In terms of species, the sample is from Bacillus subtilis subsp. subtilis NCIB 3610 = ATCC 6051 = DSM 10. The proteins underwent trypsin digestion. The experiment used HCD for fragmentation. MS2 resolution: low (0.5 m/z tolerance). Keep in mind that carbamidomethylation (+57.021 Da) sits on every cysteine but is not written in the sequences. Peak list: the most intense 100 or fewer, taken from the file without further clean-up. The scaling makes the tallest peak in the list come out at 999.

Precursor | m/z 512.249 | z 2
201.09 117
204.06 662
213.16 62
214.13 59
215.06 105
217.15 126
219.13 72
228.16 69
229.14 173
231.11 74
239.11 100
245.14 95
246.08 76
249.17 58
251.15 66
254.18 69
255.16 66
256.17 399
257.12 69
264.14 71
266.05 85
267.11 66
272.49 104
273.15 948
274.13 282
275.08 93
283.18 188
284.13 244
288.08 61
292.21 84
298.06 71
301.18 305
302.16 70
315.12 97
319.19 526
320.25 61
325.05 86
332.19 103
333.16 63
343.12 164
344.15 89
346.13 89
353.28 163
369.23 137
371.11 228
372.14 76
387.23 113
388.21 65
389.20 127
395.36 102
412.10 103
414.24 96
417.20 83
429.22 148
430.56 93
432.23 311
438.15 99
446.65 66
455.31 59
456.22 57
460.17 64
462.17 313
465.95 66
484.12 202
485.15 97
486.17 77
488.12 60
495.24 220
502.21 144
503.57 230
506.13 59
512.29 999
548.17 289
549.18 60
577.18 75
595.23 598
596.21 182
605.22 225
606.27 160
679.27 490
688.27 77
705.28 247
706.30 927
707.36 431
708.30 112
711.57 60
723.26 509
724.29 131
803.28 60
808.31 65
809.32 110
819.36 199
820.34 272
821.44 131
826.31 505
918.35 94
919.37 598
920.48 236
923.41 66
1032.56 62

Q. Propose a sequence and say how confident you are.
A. NWQYIDGK
Confidence in the match: firm
Lower-ranked matches: none

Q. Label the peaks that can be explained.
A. 204.06: y2; 273.15: a2; 283.18: b2-H2O; 284.13: b2-NH3; 301.18: b2; 319.19: y3; 412.10: b3-NH3; 414.24: y4-H2O; 429.22: b3; 432.23: y4; 455.31: y7(2+); 577.18: y5-H2O; 595.23: y5; 596.21: y5 13C; 688.27: b5-NH3; 705.28: b5; 723.26: y6; 724.29: y6 13C; 803.28: b6-NH3; 820.34: b6; 821.44: b6 13C

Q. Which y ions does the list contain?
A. y2, y3, y4, y5, y6 and y7.